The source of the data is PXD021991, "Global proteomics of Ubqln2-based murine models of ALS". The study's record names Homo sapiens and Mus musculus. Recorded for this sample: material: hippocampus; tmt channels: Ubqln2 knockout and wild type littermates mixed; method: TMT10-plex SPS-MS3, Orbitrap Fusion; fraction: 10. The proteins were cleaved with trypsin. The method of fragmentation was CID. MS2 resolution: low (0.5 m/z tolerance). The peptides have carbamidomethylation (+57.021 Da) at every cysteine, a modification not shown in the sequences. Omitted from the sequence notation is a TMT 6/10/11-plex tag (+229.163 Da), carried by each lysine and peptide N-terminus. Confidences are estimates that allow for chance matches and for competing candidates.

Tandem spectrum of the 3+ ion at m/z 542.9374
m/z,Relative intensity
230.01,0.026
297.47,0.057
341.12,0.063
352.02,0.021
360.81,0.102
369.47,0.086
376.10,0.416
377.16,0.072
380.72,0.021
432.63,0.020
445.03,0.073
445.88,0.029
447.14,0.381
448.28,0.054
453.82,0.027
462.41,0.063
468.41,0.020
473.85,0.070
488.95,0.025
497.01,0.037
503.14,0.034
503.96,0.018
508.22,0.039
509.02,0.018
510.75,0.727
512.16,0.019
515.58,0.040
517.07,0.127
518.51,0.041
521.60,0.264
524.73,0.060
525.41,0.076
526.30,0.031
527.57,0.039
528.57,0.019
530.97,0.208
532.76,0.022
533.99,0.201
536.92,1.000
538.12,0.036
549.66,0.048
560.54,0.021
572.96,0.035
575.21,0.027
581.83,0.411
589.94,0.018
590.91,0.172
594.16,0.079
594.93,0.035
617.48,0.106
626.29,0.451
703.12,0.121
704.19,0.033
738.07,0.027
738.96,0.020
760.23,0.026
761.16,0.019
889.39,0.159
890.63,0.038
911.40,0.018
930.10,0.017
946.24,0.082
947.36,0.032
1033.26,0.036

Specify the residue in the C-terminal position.
Lysine, written K.

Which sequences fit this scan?
NCAQGEGSM(+15.99)AK (0.99)

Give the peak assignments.
y4(2+) 341.12
y5-H2O(2+) 360.81
y5(2+) 369.47
y1 376.10
y1 iso1 377.16
b5(2+) 380.72
b6(2+) 445.03
y2 447.14
y2 iso1 448.28
b8(2+) 517.07
prec-H2O(3+) 536.92
b3 575.21
b9-H2O(2+) 581.83
b9(2+) 590.91
y3 594.16
b10(2+) 626.29
b4 703.12
b4 iso1 704.19
b5 760.23
b6 889.39
b7 946.24
b7 iso1 947.36
b8 1033.26

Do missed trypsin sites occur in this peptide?
No missed cleavages.

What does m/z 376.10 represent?
Ion: y1. m/z: 376.10. Corresponds to the last residue (K), charge 1+.

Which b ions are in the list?
b3, b4, b5, b6, b7, b8, b9 and b10.